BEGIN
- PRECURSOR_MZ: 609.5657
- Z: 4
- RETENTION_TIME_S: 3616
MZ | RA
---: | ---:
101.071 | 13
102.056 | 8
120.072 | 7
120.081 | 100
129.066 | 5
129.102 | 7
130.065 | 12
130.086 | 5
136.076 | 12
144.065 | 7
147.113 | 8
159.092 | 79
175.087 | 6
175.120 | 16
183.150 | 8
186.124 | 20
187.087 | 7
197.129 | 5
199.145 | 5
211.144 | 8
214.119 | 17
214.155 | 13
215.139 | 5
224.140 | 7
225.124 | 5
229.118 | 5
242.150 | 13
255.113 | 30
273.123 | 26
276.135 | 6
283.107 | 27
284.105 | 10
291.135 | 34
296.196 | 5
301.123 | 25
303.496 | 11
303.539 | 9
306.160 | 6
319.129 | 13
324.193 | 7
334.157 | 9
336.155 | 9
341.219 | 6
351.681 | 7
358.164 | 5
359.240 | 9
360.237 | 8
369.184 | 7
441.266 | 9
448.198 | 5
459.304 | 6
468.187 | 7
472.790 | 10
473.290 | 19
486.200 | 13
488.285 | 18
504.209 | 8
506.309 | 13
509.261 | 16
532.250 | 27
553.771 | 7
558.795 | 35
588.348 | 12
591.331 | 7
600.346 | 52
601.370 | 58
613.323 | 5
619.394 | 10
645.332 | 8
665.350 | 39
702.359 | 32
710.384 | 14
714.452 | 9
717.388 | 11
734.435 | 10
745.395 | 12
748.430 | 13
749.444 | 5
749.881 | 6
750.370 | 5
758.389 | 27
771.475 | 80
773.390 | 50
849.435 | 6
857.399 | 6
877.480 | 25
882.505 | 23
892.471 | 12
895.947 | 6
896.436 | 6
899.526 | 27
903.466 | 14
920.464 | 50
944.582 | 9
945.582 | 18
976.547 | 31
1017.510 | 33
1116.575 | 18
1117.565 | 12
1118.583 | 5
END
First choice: RPDYIGAFWNVVNWEEVGKR
Assignment confidence: almost certain
Calculated mass: 2434.2182 Da; Precursor mass error: +6.3 ppm; Bond coverage: 15 of 19; Protein: Superoxide dismutase (KB449_25330, A0ABT6TNJ4); Protein positions: 179-198; Precursor neutral mass: 2434.234 Da; Order not shown by the fragments: R1-D3, N10-V11, G18-K19
Fragment matches:
- 175.12: y1
- 360.24: y3
- 459.30: y4
- 588.35: y5
- 717.39: y6
- 903.47: y7
- 1017.51: y8
- 509.26: y8²⁺
- 1116.58: y9
- 558.80: y9²⁺
- 665.35: y11²⁺
- 758.39: y12²⁺
- 895.95: y15²⁺
- 369.18: b3
- 532.25: b4
- 645.33: b5
- 702.36: b6
- 351.68: b6²⁺
- 773.39: b7
- 920.46: b8
- 553.77: b9²⁺
- 749.88: y12-NH3²⁺
- 745.40: a7
- 892.47: a8
- 242.15: internal IGA
- 276.14: internal GAF
- 448.20: internal FWN
- 102.06: Imm-E
- 120.08: Imm-F
- 136.08: Imm-Y
- 159.09: Imm-W

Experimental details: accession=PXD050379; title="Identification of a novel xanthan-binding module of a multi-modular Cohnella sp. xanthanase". Source species: Cohnella sp. Conditions of this sample: strain: 56 VKM B-36720; genome: JAZDQE000000000; material: culture supernatant (secretome); extract: in-gel tryptic digest. The digest was prepared with trypsin. The instrument was Q Exactive HF, and the fragmentation method was HCD.